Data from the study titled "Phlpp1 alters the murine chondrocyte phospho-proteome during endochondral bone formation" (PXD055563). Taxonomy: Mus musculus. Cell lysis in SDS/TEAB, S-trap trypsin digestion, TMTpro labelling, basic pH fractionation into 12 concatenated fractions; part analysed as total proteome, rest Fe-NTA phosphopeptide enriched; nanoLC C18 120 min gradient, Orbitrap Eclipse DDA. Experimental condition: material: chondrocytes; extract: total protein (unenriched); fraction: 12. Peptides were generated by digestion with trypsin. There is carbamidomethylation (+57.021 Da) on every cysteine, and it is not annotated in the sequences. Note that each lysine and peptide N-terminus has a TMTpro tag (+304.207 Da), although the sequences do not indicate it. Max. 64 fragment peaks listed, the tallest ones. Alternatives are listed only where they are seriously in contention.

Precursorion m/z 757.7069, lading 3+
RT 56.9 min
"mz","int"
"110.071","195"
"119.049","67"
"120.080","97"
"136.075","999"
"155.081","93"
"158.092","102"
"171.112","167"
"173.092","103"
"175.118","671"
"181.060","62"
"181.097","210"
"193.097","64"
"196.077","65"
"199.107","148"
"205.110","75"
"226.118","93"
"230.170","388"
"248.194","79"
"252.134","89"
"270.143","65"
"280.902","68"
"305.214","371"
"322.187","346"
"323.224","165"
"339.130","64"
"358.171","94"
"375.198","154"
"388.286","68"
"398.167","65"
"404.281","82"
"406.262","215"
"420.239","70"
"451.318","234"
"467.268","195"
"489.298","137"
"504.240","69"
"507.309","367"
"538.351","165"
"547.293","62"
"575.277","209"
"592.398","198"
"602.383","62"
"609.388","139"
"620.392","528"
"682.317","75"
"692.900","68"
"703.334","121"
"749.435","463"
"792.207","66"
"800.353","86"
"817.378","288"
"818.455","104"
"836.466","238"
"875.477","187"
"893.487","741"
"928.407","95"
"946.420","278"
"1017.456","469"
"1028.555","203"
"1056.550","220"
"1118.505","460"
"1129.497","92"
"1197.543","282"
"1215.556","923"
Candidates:
* TTLESGYPTAENQAEAER, 0.99
Modified residues: only the fixed ones
Elemental formula: C89[13C]7H152N24[15N]2O37
Calculated mass: 2270.0987 Da
Precursor mass error: +0.1 ppm
Matched intensity: 76%
Bonds covered: 16 of 17
Protein match: mRNA export factor GLE1 (Gle1, Q8R322)
Species: Mus musculus
Observed mass: 2270.099 Da
Order not fixed by the main ion series: A16-E17
Peaks accounted for:
  175.118 y1
  375.198 y3
  504.240 y4
  575.277 y5
  703.334 y6
  817.378 y7
  946.420 y8
  1017.456 y9
  1118.505 y10
  1215.556 y11
  406.262 b1
  507.309 b2
  620.392 b3
  749.435 b4
  836.466 b5
  893.487 b6
  1056.550 b7
  158.092 y1-NH3
  358.171 y3-NH3
  800.353 y7-NH3
  928.407 y8-H2O
  1197.543 y11-H2O
  489.298 b2-H2O
  602.383 b3-H2O
  818.455 b5-H2O
  875.477 b6-H2O
  592.398 a3
  1028.555 a7
  155.081 int(TA-H2O)
  171.112 int(PT-CO)
  173.092 int(TA)
  181.097 int(PT-H2O)
  199.107 int(PT)
  252.134 int(PTA-H2O)
  270.143 int(PTA)
  136.075 imm. Y
  305.214 cleaved tag